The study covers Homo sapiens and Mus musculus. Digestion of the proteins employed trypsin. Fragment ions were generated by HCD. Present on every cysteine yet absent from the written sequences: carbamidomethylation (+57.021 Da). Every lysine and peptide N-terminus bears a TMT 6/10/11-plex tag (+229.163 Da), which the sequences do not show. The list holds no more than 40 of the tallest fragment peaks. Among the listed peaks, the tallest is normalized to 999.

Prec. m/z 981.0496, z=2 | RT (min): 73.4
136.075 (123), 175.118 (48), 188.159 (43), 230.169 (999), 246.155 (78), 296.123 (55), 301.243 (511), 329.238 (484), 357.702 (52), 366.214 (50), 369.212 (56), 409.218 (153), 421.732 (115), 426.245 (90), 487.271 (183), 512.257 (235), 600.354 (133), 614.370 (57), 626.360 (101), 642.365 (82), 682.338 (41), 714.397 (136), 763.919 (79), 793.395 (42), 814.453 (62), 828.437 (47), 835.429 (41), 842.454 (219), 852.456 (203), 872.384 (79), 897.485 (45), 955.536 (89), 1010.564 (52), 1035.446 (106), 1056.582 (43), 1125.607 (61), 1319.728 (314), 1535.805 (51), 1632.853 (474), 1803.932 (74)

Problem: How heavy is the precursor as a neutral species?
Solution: 1960.085 Da, found by subtracting 1.00728 from the m/z and multiplying the difference by 2.

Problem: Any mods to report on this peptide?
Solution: No modifications to list.

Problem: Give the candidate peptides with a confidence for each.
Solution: VPSEPSALVPELSPGPR
Match probability: 0.99
Alternatives: none in contention

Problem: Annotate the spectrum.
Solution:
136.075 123 ?
175.118 48 y1
188.159 43 ?
230.169 999 intact tag
246.155 78 ?
296.123 55 ?
301.243 511 a1
329.238 484 b1
357.702 52 ?
366.214 50 ?
369.212 56 internal PSAL
409.218 153 y4-17
421.732 115 ?
426.245 90 y4
487.271 183 ?
512.257 235 ?
600.354 133 ?
614.370 57 a4
626.360 101 y6
642.365 82 b4
682.338 41 ?
714.397 136 ?
763.919 79 ?
793.395 42 ?
814.453 62 ?
828.437 47 ?
835.429 41 y8-17
842.454 219 ?
852.456 203 y8
872.384 79 ?
897.485 45 b7
955.536 89 ?
1010.564 52 b8
1035.446 106 ?
1056.582 43 ?
1125.607 61 ?
1319.728 314 y13
1535.805 51 y15
1632.853 474 y16
1803.932 74 ?

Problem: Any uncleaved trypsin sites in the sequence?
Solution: No missed sites.

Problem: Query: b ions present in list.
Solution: b1, b4, b7 and b8.

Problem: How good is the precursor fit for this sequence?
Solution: Calculated m/z 981.0489 implies an error of +0.7 ppm.

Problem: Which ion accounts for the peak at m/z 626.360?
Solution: m/z: 626.360 | Ion: y6 | Description: the last 6 residues (LSPGPR), charge 1+